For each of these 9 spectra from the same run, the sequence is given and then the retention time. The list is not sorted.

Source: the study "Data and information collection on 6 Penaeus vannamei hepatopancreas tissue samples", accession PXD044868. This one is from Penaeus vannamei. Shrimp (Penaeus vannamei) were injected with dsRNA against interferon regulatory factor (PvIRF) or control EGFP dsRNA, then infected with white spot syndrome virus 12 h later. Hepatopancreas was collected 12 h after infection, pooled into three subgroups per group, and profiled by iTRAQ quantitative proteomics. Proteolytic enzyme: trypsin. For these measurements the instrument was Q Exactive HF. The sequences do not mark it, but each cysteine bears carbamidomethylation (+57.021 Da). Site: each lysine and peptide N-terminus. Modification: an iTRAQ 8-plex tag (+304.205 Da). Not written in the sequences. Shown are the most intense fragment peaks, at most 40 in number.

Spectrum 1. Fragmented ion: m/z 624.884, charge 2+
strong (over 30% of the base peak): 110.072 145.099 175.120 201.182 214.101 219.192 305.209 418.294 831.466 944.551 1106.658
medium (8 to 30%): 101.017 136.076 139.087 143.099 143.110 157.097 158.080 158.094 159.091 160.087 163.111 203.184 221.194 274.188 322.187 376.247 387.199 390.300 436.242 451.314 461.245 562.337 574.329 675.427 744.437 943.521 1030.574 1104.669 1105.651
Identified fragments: [(175.120, "y1 +R"), (461.245, "y4 +TQG"), (574.329, "y5 +I"), (744.437, "y7 +GI"), (831.466, "y8 +S"), (418.294, "b1 +I"), (675.427, "b4 +SGI"), (158.094, "y1-17"), (390.300, "a1")]
Peptide call: ISGIITQGR
ID confidence: confident, 99%
Eluted at 38.8 min

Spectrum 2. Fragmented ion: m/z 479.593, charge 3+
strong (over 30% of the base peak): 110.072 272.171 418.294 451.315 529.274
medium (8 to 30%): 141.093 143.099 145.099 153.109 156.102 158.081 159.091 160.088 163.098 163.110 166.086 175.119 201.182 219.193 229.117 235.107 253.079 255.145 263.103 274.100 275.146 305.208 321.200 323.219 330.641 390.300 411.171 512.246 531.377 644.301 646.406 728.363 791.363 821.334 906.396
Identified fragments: [(175.119, "y1 +R"), (272.171, "y2 +P"), (529.274, "y4 +QE"), (644.301, "y5 +D"), (791.363, "y6 +F"), (906.396, "y7 +D"), (418.294, "b1 +L"), (531.377, "b2 +I"), (646.406, "b3 +D"), (255.145, "y2-17"), (512.246, "y4-17"), (390.300, "a1"), (229.117, "internal-ID"), (235.107, "internal-DF-28"), (263.103, "internal-DF")]
Peptide call: LIDFDQEPR
ID confidence: confident, 99%
Eluted at 43.0 min

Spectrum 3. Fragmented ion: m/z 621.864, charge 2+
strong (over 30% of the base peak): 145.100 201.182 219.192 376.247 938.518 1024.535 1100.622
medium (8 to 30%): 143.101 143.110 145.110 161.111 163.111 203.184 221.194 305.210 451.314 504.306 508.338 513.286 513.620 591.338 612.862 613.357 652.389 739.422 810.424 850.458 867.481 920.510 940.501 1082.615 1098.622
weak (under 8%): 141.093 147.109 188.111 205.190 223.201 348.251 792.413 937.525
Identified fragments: [(451.314, "y1 +K"), (508.338, "y2 +G"), (652.389, "y4 +GS"), (739.422, "y5 +S"), (867.481, "y6 +Q"), (376.247, "b1 +A"), (504.306, "b2 +Q"), (591.338, "b3 +S"), (792.413, "b6 +GSG"), (850.458, "y6-17"), (348.251, "a1"), (612.862, "parent-18^2"), (305.210, "cleaved tag")]
Peptide call: AQSGSGK
ID confidence: confident, 99%
Eluted at 13.1 min

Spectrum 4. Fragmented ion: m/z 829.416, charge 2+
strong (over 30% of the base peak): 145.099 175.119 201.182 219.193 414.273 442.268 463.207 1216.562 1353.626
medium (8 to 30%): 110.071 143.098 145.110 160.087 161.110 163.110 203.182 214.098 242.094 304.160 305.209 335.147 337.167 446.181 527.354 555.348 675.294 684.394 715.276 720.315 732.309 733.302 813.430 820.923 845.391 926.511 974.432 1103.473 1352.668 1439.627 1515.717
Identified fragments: [(175.119, "y1 +R"), (335.147, "y2 +C"), (463.207, "y3 +Q"), (675.294, "y5 +PD"), (732.309, "y6 +G"), (845.391, "y7 +L"), (974.432, "y8 +E"), (1103.473, "y9 +E"), (1216.562, "y10 +L"), (442.268, "b1 +H"), (555.348, "b2 +L"), (684.394, "b3 +E"), (813.430, "b4 +E"), (926.511, "b5 +L"), (446.181, "y3-17"), (715.276, "y6-17"), (414.273, "a1"), (527.354, "a2"), (110.071, "immonium H"), (305.209, "cleaved tag")]
Peptide call: HLEELGPDQCR
ID confidence: confident, 99%
Eluted at 26.4 min

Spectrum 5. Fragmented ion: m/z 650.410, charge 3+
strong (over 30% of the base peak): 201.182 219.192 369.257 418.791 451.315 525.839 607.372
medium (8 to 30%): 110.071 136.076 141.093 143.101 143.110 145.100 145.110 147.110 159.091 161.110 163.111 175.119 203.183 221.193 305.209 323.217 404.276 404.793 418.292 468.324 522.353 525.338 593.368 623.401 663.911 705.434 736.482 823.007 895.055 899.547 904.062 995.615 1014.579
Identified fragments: [(451.315, "y1 +K"), (522.353, "y2 +A"), (623.401, "y3 +T"), (736.482, "y4 +L"), (899.547, "y5 +Y"), (1014.579, "y6 +D"), (369.257, "b1^2 +K"), (418.791, "b2^2 +V"), (468.324, "b3^2 +V"), (525.839, "b4^2 +D"), (607.372, "b5^2 +Y"), (663.911, "b6^2 +L"), (705.434, "b7-18^2"), (136.076, "immonium Y"), (305.209, "cleaved tag")]
Peptide call: KVVDYLTAK
ID confidence: confident, 99%
Eluted at 38.6 min

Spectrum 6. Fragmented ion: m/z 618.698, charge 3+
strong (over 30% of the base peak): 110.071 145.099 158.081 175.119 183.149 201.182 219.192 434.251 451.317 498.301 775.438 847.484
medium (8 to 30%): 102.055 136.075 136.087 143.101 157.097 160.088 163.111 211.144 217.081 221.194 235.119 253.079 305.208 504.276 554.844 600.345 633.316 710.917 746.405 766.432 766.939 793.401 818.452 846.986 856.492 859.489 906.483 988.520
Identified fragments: [(175.119, "y1 +R"), (504.276, "y4 +SLE"), (633.316, "y5 +E"), (746.405, "y6 +I"), (859.489, "y7 +I"), (988.520, "y8 +E"), (710.917, "y9^2 +K"), (434.251, "b1 +E"), (498.301, "b3^2 +KE"), (554.844, "b4^2 +I"), (102.055, "immonium E")]
Peptide call: EKEIIESLER
ID confidence: confident, 99%
Eluted at 43.0 min

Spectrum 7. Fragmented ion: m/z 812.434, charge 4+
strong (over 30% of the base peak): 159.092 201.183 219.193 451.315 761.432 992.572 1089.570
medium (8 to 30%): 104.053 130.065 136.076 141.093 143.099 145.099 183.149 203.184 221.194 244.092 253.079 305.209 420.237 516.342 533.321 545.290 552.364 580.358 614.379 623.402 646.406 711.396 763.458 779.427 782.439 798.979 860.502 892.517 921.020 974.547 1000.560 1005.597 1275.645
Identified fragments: [(451.315, "y1 +K"), (580.358, "y2 +E"), (711.396, "y3 +M"), (782.439, "y4 +A"), (992.572, "y6 +PL"), (763.458, "y8^2 +TK"), (798.979, "y9^2 +A"), (921.020, "y11^2 +DE"), (420.237, "b1 +D"), (533.321, "b2 +L"), (646.406, "b3 +L"), (761.432, "b4 +D"), (860.502, "b5 +V"), (974.547, "b6 +N"), (1089.570, "b7 +D"), (1275.645, "b8 +W"), (104.053, "immonium M"), (159.092, "immonium W"), (305.209, "cleaved tag")]
Peptide call: DLLDVNDWMDEATKPLAMEK
ID confidence: confident, 99%
Eluted at 54.5 min

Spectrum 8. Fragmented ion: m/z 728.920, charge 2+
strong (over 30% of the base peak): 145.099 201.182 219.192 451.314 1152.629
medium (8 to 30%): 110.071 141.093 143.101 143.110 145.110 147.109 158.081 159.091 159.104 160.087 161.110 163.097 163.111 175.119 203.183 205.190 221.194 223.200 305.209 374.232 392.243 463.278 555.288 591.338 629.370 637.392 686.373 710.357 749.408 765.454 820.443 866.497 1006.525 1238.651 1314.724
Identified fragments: [(451.314, "y1 +K"), (637.392, "y2 +W"), (765.454, "y4 +GA"), (866.497, "y5 +T"), (392.243, "b1 +S"), (463.278, "b2 +A"), (591.338, "b3 +Q"), (749.408, "b5 +TG"), (820.443, "b6 +A"), (1006.525, "b7 +W"), (159.091, "immonium W"), (305.209, "cleaved tag")]
Peptide call: SAQTGAWK
ID confidence: confident, 99%
Eluted at 25.6 min

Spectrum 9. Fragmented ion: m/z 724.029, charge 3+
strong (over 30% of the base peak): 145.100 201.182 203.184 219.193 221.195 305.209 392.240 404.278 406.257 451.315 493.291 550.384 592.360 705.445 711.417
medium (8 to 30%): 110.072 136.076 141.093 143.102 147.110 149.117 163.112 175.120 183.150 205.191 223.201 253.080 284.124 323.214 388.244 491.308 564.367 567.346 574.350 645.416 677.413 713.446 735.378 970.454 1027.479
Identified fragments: [(451.315, "y1 +K"), (550.384, "y2 +V"), (713.446, "y3 +Y"), (404.278, "b1 +V"), (567.346, "b2 +Y"), (970.454, "b6"), (1027.479, "b7 +G"), (284.124, "internal-EGP"), (136.076, "immonium Y"), (305.209, "cleaved tag")]
Peptide call: VYGGCEGPDAM(ox)YVK
ID confidence: confident, 99%
Eluted at 32.4 min